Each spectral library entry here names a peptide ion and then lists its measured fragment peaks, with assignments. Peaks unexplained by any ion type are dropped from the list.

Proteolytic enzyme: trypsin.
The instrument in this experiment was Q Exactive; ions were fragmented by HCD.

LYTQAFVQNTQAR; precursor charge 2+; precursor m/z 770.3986
120.080 (49) immonium F; 136.075 (615) immonium Y; 175.118 (156) y1
200.102 (42) int(QA); 212.102 (60) int(TQ-H2O); 219.111 (35) int(AF)
230.113 (296) int(TQ); 246.155 (73) y2; 249.159 (481) a2
265.117 (67) int(YT); 277.153 (277) b2; 283.138 (50) int(TQA-H2O)
301.149 (213) int(TQA); 347.169 (48) int(QAF); 360.189 (69) b3-H2O
374.212 (67) y3; 375.164 (59) int(YTQ-H2O); 378.199 (77) b3
393.175 (34) int(YTQ); 448.214 (41) int(TQAF); 464.215 (61) int(YTQA)
475.261 (124) y4; 488.245 (57) b4-H2O; 559.289 (46) b5-H2O
572.276 (44) y5-NH3; 572.796 (65) y10-H2O^2+; 577.296 (52) b5
589.303 (249) y5; 700.334 (111) y6-NH3; 717.361 (642) y6
799.399 (46) y7-NH3; 816.429 (631) y7; 946.473 (62) y8-NH3
963.496 (999) y8; 1017.498 (54) y9-NH3; 1034.534 (821) y9
1145.573 (74) y10-NH3; 1162.589 (251) y10; 1263.637 (338) y11
Confidence: near certain